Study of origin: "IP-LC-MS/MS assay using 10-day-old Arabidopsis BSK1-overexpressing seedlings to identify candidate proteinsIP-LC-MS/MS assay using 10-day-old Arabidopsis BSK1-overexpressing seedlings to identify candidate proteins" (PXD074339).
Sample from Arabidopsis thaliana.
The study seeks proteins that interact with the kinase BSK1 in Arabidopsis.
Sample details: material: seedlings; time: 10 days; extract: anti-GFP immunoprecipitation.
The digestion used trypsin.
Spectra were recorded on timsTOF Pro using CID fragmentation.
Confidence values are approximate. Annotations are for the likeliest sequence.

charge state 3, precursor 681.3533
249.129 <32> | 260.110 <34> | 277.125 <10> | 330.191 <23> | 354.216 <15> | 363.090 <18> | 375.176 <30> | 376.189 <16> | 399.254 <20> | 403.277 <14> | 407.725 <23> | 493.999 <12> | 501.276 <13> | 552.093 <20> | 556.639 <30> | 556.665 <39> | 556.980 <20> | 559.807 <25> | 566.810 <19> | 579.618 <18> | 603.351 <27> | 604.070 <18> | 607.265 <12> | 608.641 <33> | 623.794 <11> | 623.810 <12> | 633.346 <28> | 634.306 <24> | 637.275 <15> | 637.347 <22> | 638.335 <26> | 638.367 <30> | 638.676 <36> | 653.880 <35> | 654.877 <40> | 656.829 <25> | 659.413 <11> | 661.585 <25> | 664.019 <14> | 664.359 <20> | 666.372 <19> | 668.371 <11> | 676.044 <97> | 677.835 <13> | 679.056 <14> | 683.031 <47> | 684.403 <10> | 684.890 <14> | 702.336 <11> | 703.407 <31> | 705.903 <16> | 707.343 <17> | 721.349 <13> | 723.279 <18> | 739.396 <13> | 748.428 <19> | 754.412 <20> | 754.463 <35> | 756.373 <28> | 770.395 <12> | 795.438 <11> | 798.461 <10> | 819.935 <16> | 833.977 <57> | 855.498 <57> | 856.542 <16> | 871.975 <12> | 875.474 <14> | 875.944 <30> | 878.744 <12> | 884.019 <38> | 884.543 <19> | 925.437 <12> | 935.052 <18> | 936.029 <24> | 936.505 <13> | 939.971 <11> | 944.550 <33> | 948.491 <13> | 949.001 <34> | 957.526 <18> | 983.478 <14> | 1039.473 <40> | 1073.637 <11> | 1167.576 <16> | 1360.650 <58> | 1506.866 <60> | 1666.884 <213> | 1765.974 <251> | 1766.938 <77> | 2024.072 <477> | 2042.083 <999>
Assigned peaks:
a2	249.129
b2	277.125
b3	376.189
y7^2+	399.254
y3	403.277
y10^2+	603.351
b5	637.275
y11^2+	653.880
y12^2+	703.407
b16-17^2+	939.971
b16^2+	948.491
y13	1506.866
y14	1666.884
y15	1765.974
precursor	2042.083
Suggested sequence: EFVC[Carbamidomethyl]TVTHRDLPSPQKK, 90%
Mods: carbamidomethylation on C4
Matched intensity: 43%
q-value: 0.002
Measured neutral mass: 2041.038 Da
Residues whose order the peaks leave open: E1-F2, H8-D10, L11-P14, Q15-K16